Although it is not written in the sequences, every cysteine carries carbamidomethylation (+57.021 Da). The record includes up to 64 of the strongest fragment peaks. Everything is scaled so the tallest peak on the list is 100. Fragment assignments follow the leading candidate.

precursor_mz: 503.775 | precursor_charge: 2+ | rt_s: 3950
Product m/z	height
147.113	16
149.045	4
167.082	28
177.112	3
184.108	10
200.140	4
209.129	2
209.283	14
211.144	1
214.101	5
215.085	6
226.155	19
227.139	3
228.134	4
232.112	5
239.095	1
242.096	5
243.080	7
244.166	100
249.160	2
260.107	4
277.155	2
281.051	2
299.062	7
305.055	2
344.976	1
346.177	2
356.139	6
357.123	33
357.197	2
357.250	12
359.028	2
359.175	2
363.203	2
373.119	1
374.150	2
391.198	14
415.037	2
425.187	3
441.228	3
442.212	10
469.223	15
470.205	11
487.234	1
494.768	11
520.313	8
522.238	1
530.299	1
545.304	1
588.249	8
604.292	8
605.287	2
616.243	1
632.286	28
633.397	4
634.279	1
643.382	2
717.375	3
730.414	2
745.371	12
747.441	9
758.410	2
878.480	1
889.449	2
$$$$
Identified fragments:
244.166	y2
357.123	b3-17
632.286	b5-18
226.155	y2-18
147.113	y1
469.223	b4-18
391.198	internal-NLY
745.371	b6-18
357.250	y3
494.768	precursor-18(2+)
470.205	b4-17
747.441	y6
520.313	y4
243.080	b2-17
356.139	b3-18
242.096	b2-18
232.112	a2
200.140	internal-NL-28
228.134	internal-NL
260.107	b2
633.397	y5
227.139	y2-17
277.155	internal-LY
359.175	internal-MNL
249.160	internal-LY-28
730.414	y6-17
374.150	b3
878.480	y7
211.144	internal-IP
487.234	b4
522.238	internal-MNLY
Ranking:
1. QMNLYIPK (prob. 99%)
Mods: none; Chemical formula: C46H75N11O12S; Monoisotopic mass: 1005.5317 Da; Share of listed intensity explained: 71%; Cleavages seen: 7 of 7; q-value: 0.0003; Organism: Mus musculus

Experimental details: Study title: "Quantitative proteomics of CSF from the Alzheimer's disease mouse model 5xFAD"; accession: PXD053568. Sample: Mus musculus. The digest was prepared with trypsin. Instrument: Q Exactive HF, HCD.